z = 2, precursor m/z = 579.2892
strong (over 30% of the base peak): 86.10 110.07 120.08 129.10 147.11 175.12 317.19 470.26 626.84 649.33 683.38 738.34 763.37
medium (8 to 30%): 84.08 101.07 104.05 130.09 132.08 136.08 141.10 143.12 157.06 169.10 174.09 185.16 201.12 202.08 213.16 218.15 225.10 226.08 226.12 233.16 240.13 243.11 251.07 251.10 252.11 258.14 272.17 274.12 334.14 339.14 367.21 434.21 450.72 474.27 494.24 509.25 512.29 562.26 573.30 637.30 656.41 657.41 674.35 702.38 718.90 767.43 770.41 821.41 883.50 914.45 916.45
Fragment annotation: 175.12: y1, 649.33: y5, 763.37: y6, 450.72: y7²⁺, 494.24: y8²⁺, 258.14: b3, 509.25: b5, 240.13: b3-H2O, 143.12: a2, 339.14: internal SHN, 86.10: imm L/I, 110.07: imm H, 136.08: imm Y
Proposed sequence: GLSHNPYVDR
Conf.: almost certain
Could also be: -
Modifications: none
Molecular formula: C50H76N16O16
Monoisotopic mass: 1156.5625 Da
Precursor mass error: +1.1 ppm
Order not shown by the fragments: G1-L2, P6-D9

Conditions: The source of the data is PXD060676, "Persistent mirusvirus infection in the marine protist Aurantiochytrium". Sample details: organism: Aurantiochytrium limacinum; strain: ATCC MYA-1381. Protease for the digest: trypsin. MS2 spectra: HCD, acquired on Orbitrap Fusion Lumos.